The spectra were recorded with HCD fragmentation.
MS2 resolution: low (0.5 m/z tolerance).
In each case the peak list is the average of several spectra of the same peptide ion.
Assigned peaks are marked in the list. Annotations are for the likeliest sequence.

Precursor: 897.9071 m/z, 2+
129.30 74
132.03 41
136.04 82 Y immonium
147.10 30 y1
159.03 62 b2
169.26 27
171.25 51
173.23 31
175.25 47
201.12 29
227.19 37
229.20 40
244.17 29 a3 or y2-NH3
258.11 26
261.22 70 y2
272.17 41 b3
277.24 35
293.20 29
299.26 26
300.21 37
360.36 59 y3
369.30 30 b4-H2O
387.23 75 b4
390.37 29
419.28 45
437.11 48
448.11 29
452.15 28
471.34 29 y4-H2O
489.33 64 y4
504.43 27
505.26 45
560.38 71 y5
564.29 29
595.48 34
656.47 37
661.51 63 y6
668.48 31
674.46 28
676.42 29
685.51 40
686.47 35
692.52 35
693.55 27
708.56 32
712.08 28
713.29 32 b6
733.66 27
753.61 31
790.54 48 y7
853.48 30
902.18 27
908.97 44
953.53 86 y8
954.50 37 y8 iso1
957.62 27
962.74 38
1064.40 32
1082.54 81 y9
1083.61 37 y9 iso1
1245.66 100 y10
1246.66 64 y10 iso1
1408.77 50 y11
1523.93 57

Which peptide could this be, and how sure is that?
SAIDYYEYETAEVNK
Assignment confidence: 99%